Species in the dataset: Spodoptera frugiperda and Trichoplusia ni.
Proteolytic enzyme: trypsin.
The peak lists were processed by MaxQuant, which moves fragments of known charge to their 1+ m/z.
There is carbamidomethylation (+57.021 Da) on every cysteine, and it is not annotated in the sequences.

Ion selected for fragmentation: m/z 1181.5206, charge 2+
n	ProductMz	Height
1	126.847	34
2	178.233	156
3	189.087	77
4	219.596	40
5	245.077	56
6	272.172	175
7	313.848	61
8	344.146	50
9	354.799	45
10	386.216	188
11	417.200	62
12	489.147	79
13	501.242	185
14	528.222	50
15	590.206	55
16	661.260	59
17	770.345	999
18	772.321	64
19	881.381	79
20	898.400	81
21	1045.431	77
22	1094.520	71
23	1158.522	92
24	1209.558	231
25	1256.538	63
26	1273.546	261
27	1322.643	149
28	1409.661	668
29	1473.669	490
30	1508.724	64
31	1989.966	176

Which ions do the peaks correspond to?
272.172  y2 +PR
386.216  y3 +N
501.242  y4 +D
770.345  y7 +PGD
898.400  y8 +Q
1045.431  y9 +M(ox)
1158.522  y10 +L
1273.546  y11 +D
1473.669  y13 +SL
189.087  b2 +TS
417.200  b4 +LD
661.260  b6 +ED
881.381  y8-NH3
1094.520  y10-CH4SO
1209.558  y11-CH4SO
1256.538  y11-NH3
1322.643  y12-CH4SO
1409.661  y13-CH4SO
245.077  internal-DE
344.146  internal-DEV
489.147  internal-DEDE

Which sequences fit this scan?
  TSLDEDEVSLDLM(ox)QPGDDNPR | very high, 99%

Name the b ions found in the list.
b2, b4 and b6.